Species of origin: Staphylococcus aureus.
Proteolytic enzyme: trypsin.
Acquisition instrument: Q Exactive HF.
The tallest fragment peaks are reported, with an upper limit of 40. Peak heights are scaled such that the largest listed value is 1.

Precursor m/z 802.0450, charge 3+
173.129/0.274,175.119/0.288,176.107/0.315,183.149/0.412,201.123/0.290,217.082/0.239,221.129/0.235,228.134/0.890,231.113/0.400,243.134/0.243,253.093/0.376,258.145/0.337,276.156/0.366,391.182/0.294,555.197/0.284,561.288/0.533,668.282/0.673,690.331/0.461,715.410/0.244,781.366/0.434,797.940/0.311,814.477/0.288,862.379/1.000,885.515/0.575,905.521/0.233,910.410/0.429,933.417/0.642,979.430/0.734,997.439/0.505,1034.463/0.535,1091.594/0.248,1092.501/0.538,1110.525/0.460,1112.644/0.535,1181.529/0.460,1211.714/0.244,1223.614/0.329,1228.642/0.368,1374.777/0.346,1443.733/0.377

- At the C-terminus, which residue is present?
  Lysine, i.e. K.

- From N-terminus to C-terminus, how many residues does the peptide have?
  22 amino acid residues.

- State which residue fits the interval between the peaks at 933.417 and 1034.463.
  Taking the difference yields 101.046, in agreement with threonine (T), residue mass 101.048.

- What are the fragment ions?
  173.129: int. SL-CO, 201.123: int. SL, 217.082: int. ES, 243.134: int. LE, 258.145: y2-H2O, 276.156: y2, 391.182: y3, 555.197: b5, 561.288: y5, 668.282: b6, 690.331: y6, 781.366: b7, 862.379: y8, 910.410: b8, 933.417: y9, 979.430: b9-H2O, 997.439: b9, 1034.463: y10, 1110.525: b10, 1181.529: y11, 1223.614: b11

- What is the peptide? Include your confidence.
    MDNHGILESLLFTAGDEGLDEK - 90%

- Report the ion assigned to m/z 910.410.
  The identity of the m/z 910.410 peak is b8: the first 8 residues (MDNHGILE), charge 1+.

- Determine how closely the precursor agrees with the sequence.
  A theoretical m/z of 802.0494 puts the error at -5.5 ppm.

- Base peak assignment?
  For m/z 862.379, the assignment is y8: the last 8 residues (GDEGLDEK), charge 1+.

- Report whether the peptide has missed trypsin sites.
  It has none.